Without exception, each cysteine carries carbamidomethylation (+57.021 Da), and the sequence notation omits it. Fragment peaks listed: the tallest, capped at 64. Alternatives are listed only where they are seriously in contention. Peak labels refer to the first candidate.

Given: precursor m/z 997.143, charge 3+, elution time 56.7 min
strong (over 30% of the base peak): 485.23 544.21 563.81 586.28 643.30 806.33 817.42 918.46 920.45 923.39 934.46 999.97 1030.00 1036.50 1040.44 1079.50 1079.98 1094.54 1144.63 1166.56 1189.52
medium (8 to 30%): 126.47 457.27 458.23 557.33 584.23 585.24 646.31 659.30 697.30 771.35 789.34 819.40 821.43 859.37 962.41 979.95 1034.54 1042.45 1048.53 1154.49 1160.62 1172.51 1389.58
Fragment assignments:
| m/z | ion |
|---|---|
| 817.42 | y7 |
| 918.46 | y8 +T |
| 1144.63 | y10 +LI |
| 806.33 | b7 |
| 1389.58 | b13 |
| 563.81 | y10-H2O^2 |
| 544.21 | b5-H2O |
| 457.27 | internal-ELIT |
| 584.23 | internal-PGDNAE |
Proposed peptide: EGVEM[Oxidation]IMPGDNAELDVELITPIAMEEK (prob. 0.50); EGVEMIM[Oxidation]PGDNAELDVELITPIAMEEK (prob. 0.10); none of these (prob. 0.40)
The fragments leave the site open.
Neutral mass: 2988.407 Da

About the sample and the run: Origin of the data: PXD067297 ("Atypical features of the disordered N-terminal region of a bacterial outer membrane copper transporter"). The sample was prepared from Caulobacter vibrioides NA1000. The sample: strain: NA1000; medium: PYE. Enzyme used for proteolysis: trypsin. The data come from timsTOF Pro.